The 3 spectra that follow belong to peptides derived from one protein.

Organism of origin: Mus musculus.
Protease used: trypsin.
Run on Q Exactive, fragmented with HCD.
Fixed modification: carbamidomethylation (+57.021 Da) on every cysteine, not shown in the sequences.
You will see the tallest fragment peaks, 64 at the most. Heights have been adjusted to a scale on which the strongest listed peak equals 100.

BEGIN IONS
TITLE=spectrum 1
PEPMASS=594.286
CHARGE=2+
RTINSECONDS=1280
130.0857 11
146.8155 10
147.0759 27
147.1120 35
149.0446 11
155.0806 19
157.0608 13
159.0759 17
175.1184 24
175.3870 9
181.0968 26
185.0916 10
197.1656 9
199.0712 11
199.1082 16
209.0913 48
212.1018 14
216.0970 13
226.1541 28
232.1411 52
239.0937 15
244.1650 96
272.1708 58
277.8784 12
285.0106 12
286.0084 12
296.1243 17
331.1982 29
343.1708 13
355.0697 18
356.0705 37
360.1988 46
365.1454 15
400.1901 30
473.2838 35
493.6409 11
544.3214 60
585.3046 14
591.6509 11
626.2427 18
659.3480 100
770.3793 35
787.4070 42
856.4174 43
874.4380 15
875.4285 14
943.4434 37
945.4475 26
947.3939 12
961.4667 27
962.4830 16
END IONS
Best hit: EPSSQDALQGR
Confidence: 0.99
Peak identities:
ion	m/z
y1	175.1184
int(PS)	185.0916
a2	199.1082
b2-H2O	209.0913
int(SQ)	216.0970
y2	232.1411
b3-H2O	296.1243
y3-NH3	343.1708
y3	360.1988
y4	473.2838
y5	544.3214
b6-H2O	626.2427
y6	659.3480
y7-NH3	770.3793
y7	787.4070
y8	874.4380
y9	961.4667

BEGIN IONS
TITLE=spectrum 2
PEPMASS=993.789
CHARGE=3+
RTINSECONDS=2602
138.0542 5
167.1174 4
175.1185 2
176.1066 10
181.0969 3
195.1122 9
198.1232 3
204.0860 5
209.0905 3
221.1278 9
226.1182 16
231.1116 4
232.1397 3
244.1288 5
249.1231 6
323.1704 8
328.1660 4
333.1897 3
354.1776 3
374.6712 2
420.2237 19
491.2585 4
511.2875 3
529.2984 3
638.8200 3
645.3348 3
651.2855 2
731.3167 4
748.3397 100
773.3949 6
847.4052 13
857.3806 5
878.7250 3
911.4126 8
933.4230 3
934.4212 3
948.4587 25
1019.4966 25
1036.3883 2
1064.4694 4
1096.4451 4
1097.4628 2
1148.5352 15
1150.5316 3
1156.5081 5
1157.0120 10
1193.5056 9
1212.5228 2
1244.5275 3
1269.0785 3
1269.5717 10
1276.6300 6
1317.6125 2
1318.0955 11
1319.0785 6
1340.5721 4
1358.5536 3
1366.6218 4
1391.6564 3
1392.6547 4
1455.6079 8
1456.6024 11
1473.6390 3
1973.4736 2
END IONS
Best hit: FTPPPQPQQCMEFDKEATVPCSATGR
Confidence: 0.99
Peak identities:
ion	m/z
int(PP-CO)	167.1174
y1	175.1185
int(PP)	195.1122
int(PQ-CO)	198.1232
a2	221.1278
int(PQ)	226.1182
b2-H2O	231.1116
y2	232.1397
int(DK)	244.1288
b2	249.1231
int(PPQ)	323.1704
b3-H2O	328.1660
y3	333.1897
int(QPQ)	354.1776
y7^2	374.6712
int(PPPQ)	420.2237
y5	491.2585
y12^2	638.8200
int(PPPQPQ)	645.3348
y6	651.2855
y7-NH3	731.3167
y7	748.3397
y8	847.4052
y23^3	878.7250
y9	948.4587
y10	1019.4966
y11	1148.5352
y20^2	1156.5081
y20^2 13C	1157.0120
y22^2	1269.0785
y12	1276.6300
y13	1391.6564
y13 13C	1392.6547

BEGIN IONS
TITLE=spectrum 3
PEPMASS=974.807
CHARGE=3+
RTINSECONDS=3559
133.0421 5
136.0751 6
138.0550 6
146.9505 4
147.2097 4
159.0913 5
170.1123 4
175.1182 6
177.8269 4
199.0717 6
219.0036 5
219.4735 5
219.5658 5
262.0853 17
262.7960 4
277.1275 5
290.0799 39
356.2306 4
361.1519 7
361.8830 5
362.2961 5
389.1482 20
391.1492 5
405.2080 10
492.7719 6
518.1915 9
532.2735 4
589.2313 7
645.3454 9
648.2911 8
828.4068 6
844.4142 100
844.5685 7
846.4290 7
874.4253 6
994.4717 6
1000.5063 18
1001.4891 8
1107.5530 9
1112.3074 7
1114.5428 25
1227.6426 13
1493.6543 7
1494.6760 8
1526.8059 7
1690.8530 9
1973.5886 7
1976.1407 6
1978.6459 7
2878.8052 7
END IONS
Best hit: CEVEAPDPVHVYWLLNGVPVQDTER
Confidence: 0.99
Peak identities:
ion	m/z
a1	133.0421
Imm-Y	136.0751
Imm-W	159.0913
y1	175.1182
a2	262.0853
b2	290.0799
a3	361.1519
b3	389.1482
y3	405.2080
b4	518.1915
b5	589.2313
y5	648.2911
y7	844.4142
y9	1000.5063
y10	1114.5428
y11	1227.6426
y13	1526.8059

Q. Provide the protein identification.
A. Inactive tyrosine-protein kinase 7 (Ptk7, Q8BKG3).

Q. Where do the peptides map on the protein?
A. EPSSQDALQGR (29-39), CEVEAPDPVHVYWLLNGVPVQDTER (45-69), FTPPPQPQQCMEFDKEATVPCSATGR (496-521).

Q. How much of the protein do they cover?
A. They account for 62 of the protein's 1062 residues (6%).